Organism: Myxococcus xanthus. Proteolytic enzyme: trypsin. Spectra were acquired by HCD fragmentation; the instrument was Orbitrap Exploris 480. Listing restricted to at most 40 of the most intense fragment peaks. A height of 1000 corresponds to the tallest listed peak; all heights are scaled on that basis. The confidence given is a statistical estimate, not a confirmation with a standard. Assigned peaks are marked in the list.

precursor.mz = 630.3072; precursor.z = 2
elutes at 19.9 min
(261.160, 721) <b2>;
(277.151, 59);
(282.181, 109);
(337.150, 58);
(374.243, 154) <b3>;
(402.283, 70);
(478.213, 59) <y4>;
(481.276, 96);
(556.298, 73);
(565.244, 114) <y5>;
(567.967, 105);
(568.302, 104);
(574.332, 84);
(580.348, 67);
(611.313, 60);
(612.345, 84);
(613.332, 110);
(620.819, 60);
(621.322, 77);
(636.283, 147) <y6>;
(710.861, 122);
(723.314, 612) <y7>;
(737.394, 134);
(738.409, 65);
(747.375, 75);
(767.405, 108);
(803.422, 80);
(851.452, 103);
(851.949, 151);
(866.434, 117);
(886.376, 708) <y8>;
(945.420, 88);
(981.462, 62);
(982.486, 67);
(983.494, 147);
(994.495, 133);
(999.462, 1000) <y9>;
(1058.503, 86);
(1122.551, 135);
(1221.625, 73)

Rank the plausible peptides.
FILYSASDESK
Conf.: 90%

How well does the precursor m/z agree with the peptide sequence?
Expected m/z 630.3113; deviation -6.6 ppm.

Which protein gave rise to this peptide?
Response regulator (Q4VPT2), residues 81 to 91; number of other genes with the same peptide: 2.